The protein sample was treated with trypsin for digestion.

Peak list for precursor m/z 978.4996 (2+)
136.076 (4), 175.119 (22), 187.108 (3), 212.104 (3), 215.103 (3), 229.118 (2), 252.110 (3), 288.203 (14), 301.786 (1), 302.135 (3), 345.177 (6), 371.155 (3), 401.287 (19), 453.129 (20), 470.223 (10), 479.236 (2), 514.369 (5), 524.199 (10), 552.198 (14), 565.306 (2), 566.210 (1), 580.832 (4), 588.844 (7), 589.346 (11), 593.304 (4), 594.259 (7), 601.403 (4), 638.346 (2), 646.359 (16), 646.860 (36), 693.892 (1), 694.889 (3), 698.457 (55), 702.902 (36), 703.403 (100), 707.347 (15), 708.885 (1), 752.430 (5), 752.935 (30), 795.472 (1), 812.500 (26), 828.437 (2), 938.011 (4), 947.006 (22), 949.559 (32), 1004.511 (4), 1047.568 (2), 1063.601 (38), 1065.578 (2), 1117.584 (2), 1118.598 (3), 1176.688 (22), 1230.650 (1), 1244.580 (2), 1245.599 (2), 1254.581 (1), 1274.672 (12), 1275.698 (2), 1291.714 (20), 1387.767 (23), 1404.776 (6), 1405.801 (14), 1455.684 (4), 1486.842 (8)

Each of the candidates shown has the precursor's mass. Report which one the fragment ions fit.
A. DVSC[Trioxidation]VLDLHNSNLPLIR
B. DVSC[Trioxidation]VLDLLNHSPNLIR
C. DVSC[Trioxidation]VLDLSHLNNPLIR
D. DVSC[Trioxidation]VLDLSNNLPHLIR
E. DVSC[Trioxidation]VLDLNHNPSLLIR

Option E: DVSC[Trioxidation]VLDLNHNPSLLIR. b and y ions matched to peaks: 16 for A, 15 for B, 15 for C, 15 for D and 19 for E.

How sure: 0.90
Explained peaks:
175.119 → y1
288.203 → y2
401.287 → y3
514.369 → y4
601.403 → y5
698.457 → y6
812.500 → y7
949.559 → y8
1063.601 → y9
1176.688 → y10
588.844 → y10^2
1291.714 → y11
646.359 → y11^2
702.902 → y12^2
752.430 → y13^2
215.103 → b2
302.135 → b3
453.129 → b4
552.198 → b5
795.472 → y7-NH3
1387.767 → y12-NH3
693.892 → y12-H2O^2
1486.842 → y13-NH3
187.108 → a2
524.199 → a5
212.104 → NP internal
229.118 → LD internal
252.110 → NH internal
479.236 → LNHN internal